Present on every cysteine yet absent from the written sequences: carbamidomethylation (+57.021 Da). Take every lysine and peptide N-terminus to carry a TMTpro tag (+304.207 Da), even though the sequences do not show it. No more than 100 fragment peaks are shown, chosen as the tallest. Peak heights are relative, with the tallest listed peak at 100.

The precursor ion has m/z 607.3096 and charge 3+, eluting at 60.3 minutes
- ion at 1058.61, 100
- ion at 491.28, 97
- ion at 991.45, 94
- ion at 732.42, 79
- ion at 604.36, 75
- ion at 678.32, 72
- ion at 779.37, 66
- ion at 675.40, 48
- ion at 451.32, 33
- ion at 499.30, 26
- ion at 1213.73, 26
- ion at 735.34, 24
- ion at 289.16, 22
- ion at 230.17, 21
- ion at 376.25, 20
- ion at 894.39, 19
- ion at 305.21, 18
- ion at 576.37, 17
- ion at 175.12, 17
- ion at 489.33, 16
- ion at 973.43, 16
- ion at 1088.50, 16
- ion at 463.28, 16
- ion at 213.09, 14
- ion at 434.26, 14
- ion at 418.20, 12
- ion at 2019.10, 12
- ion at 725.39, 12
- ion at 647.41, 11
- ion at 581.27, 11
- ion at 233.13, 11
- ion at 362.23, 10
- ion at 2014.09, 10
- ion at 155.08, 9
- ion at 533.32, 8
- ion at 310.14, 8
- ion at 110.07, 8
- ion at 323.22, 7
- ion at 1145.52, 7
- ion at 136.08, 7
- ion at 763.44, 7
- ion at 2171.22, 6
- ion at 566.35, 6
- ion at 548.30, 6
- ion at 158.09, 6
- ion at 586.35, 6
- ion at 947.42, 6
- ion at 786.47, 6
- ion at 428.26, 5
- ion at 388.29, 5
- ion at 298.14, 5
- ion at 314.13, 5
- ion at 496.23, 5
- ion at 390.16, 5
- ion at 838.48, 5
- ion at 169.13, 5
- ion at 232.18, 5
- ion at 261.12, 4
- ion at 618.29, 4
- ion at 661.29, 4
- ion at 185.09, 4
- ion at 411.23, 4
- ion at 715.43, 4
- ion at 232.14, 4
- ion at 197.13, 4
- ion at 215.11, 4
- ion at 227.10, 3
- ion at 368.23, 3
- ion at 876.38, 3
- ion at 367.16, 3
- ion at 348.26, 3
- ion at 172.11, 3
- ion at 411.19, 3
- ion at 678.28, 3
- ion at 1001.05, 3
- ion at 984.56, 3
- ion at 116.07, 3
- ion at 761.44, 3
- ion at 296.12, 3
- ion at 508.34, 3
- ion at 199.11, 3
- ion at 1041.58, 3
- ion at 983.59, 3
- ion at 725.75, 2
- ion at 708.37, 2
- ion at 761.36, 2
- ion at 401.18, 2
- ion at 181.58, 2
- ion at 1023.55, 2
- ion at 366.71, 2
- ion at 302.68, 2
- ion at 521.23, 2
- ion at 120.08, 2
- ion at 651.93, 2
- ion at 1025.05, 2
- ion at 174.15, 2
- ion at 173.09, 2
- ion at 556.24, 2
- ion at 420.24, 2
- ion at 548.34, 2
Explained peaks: 175.12: y1; 232.14: y2; 289.16: y3; 418.20: y4; 581.27: y5; 678.32: y6; 779.37: y7; 894.39: y8; 991.45: y9; 496.23: y9^2; 1088.50: y10; 1145.52: y11; 362.23: b1; 491.28: b2; 604.36: b3; 675.40: b4; 732.42: b5; 158.09: y1-17; 215.11: y2-17; 401.18: y4-17; 661.29: y6-17; 761.36: y7-18; 876.38: y8-18; 973.43: y9-18; 586.35: b3-18; 1023.55: b8-18; 463.28: a2; 576.37: a3; 155.08: internal-GP; 185.09: internal-PD-28; 199.11: internal-TP; 213.09: internal-PD; 233.13: internal-PY-28; 261.12: internal-PY; 296.12: internal-PDT-18; 310.14: internal-PPD; 314.13: internal-PDT; 367.16: internal-GPPD; 390.16: internal-PYE; 411.19: internal-PPDT; 136.08: Y immonium; 305.21: whole tag
Putative peptide: GEIAGPPDTPYEGGR (99%)
PTMs: only the fixed ones; Chemical formula: C73[13C]7H123N19[15N]2O27; Calculated mass: 1818.9073 Da; Precursor error: -0.2 ppm; Explained intensity: 63%; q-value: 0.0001; Taxon: Mus musculus; Precursor neutral mass: 1818.907 Da; Residues the ladder does not order: none

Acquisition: This one is from Mus musculus. Conditions of this sample: material: chondrocytes; extract: total protein (unenriched); fraction: 12. Digestion was done with trypsin. Spectra were acquired on Orbitrap Fusion Lumos.